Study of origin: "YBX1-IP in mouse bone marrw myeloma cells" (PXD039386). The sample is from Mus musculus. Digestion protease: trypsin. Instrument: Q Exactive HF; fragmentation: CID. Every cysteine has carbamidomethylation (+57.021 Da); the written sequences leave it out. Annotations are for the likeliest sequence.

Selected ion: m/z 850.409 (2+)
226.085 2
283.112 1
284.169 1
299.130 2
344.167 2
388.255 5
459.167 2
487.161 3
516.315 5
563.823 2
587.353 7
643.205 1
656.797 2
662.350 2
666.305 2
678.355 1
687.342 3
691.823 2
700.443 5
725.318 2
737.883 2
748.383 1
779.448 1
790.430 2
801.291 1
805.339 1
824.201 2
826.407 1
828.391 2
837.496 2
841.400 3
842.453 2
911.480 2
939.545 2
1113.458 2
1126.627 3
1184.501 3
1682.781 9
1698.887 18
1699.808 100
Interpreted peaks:
b2+ 226.09
a3+ 299.13
y3+ 388.26
a4+ 459.17
b4+ 487.16
y4+ 516.32
y10++ 563.82
y5+ 587.35
b6-H2O+ 643.21
y12++ 687.34
y6+ 700.44
y13++ 737.88
y7+ 837.50
precursor-H2O++ 841.40
b10+ 1113.46
y10+ 1126.63
b11+ 1184.50
precursor+ 1699.81
Top candidate: [-17.0265]-QNTCSSTTHLAQQLK
Estimated confidence: 0.99
Other contenders: none
Modified residues: cyclisation to pyroglutamate on the N-terminus | Monoisotopic mass: 1698.7995 Da | Protein's organism: Mus musculus | Neutral mass: 1698.803 Da | Order not shown by the fragments: Q1-N2, S6-T8, Q13-K15